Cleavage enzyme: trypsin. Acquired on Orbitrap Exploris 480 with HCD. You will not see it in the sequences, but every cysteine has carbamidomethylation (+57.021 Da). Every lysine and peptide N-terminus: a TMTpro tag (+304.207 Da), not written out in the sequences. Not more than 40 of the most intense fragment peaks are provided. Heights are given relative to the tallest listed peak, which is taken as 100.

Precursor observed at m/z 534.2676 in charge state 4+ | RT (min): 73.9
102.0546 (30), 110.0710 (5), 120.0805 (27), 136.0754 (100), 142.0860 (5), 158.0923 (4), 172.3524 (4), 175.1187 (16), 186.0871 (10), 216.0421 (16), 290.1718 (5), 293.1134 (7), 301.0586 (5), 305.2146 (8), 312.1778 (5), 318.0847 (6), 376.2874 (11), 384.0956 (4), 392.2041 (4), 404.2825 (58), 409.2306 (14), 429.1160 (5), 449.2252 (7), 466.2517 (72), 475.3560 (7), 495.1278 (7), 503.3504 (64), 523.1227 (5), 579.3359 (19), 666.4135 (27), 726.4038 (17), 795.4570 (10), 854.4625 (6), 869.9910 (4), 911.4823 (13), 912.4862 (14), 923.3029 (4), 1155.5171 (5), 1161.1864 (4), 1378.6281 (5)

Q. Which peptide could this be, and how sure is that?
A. VVYENAY[+79.9663]GQFIGPHR
Match confidence: 99%

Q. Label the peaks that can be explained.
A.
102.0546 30 imm. E
110.0710 5 imm. H
120.0805 27 imm. F
136.0754 100 imm. Y
142.0860 5 ?
158.0923 4 y1-NH3
172.3524 4 ?
175.1187 16 y1
186.0871 10 int. NA
216.0421 16 imm. Y(ph)
290.1718 5 y5 2+
293.1134 7 int. YE
301.0586 5 int. Y[+79.9663]G
305.2146 8 intact tag
312.1778 5 y2
318.0847 6 ?
376.2874 11 a1
384.0956 4 ?
392.2041 4 y3-NH3
404.2825 58 b1
409.2306 14 y3
429.1160 5 int. NAY[+79.9663]
449.2252 7 y4-NH3
466.2517 72 y4
475.3560 7 a2
495.1278 7 ?
503.3504 64 b2
523.1227 5 ?
579.3359 19 y5
666.4135 27 b3
726.4038 17 y6
795.4570 10 b4
854.4625 6 y7
869.9910 4 ?
911.4823 13 y8
912.4862 14 y8 isotope
923.3029 4 ?
1155.5171 5 ?
1161.1864 4 ?
1378.6281 5 ?

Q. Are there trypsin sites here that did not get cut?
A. Zero missed sites.

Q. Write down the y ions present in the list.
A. y1, y2, y3, y4, y5, y6, y7 and y8.

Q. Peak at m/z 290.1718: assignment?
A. Peak at m/z 290.1718, assigned y5 2+: the last 5 residues (IGPHR), charge 2+.